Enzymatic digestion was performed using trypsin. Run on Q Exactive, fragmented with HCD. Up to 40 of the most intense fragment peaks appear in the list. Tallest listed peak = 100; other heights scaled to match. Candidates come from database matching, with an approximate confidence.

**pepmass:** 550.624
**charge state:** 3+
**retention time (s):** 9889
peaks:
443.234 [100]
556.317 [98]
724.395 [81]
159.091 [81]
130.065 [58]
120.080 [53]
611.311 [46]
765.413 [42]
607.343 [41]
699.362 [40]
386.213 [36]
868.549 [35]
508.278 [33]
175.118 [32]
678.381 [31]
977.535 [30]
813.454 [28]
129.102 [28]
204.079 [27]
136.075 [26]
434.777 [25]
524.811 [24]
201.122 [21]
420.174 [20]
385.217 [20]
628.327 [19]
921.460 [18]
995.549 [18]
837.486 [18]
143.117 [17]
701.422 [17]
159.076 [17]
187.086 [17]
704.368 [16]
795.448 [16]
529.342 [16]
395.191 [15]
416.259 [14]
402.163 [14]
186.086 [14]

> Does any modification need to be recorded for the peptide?
Yes. Modification(s): oxidation on M13.

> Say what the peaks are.
395.191 is y3 | 508.278 is y4 | 607.343 is y5 | 678.381 is y6 | 765.413 is y7 | 628.327 is b6 | 699.362 is b7 | 129.102 is y1-H2O | 120.080 is b3-H2O^2 | 159.091 is W immonium

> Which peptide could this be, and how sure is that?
{"GKAEEIAWSAVIM[Oxidation]TK": "99%"}